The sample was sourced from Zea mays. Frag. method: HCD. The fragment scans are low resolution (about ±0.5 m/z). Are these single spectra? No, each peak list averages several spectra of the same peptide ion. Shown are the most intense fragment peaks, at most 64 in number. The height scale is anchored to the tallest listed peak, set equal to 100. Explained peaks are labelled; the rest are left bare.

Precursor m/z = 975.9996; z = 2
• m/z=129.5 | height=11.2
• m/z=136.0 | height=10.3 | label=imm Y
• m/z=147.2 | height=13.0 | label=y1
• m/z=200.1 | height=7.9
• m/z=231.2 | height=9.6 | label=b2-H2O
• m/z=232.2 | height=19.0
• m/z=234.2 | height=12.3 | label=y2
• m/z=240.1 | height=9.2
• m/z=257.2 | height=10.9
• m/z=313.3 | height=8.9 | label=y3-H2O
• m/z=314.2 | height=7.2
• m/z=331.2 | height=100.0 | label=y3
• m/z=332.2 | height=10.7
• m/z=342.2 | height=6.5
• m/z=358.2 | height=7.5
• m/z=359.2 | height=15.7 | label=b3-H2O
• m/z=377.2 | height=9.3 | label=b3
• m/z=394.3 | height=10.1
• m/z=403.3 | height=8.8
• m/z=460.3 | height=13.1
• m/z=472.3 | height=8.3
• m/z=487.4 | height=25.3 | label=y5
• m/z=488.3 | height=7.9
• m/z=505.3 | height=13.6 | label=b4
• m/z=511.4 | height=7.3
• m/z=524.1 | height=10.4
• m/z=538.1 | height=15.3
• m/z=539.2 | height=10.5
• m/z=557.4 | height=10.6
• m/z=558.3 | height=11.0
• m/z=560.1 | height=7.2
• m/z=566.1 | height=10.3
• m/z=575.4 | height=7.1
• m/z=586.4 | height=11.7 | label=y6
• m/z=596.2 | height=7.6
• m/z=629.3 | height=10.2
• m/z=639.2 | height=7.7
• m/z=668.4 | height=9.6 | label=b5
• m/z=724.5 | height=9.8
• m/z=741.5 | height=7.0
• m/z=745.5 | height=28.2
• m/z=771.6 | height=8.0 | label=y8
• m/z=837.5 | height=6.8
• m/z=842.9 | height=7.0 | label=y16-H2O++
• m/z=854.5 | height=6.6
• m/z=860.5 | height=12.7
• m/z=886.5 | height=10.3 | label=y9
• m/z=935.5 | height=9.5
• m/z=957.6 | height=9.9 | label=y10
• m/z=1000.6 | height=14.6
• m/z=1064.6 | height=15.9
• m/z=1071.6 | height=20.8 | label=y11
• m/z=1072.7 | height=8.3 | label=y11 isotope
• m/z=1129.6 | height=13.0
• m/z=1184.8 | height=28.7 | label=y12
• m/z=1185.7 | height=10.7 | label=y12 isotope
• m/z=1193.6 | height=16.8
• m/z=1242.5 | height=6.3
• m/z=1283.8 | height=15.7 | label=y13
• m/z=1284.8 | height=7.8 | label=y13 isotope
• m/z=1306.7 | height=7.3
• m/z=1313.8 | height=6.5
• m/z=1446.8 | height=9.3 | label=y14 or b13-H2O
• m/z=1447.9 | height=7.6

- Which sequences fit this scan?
  FTQQYVLNADNAVGVPSK (confidence 0.99)

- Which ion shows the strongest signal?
  Ion y3 is the peak at m/z 331.2: the last 3 residues (PSK), charge 1+.

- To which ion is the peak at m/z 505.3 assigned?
  Peak m/z 505.3 -> b4: the first 4 residues (FTQQ), charge 1+.